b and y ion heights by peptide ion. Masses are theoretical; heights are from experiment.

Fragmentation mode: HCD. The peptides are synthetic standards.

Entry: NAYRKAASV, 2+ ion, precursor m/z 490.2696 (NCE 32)
118.086 (23) [y1] 186.087 (40) [b2] 205.118 (100) [y2] 352.696 (14) [b6++] 388.214 (27) [b7++] 431.730 (20) [b8++]
433.248 (24) [y8++] 505.252 (11) [b4] 631.389 (18) [y6] 633.347 (23) [b5] 704.384 (36) [b6] 775.421 (61) [b7]
794.452 (63) [y7] 865.489 (17) [y8]

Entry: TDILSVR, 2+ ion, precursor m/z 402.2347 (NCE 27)
175.119 (11) [y1] 217.082 (46) [b2] 274.187 (4) [y2] 294.197 (2) [y5++] 330.166 (12) [b3] 361.219 (56) [y3]
474.303 (100) [y4] 587.388 (87) [y5] 702.414 (25) [y6]

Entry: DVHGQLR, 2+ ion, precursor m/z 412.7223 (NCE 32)
175.119 (20) [y1] 288.203 (4) [y2] 305.675 (100) [y5++] 352.162 (7) [b3] 355.209 (4) [y6++] 416.262 (7) [y3]
473.283 (89) [y4] 610.342 (37) [y5]

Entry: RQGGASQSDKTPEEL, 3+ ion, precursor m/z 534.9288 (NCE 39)
132.102 (100) [y1] 171.598 (2) [b3++] 200.109 (8) [b4++] 235.627 (1) [b5++] 261.145 (7) [y2] 279.143 (8) [b6++]
285.167 (9) [b2] 342.188 (9) [b3] 386.688 (2) [b8++] 390.187 (2) [y3] 399.210 (40) [b4] 470.247 (87) [b5]
487.240 (31) [y4] 508.249 (2) [b10++] 557.279 (41) [b6] 558.773 (36) [b11++] 567.270 (2) [y10++] 588.288 (7) [y5]
607.300 (4) [b12++] 671.821 (4) [b13++] 685.338 (28) [b7] 716.383 (3) [y6] 736.342 (1) [b14++] 772.370 (12) [b8]
831.409 (3) [y7] 887.397 (58) [b9] 918.441 (5) [y8] 1015.492 (13) [b10] 1116.539 (6) [b11]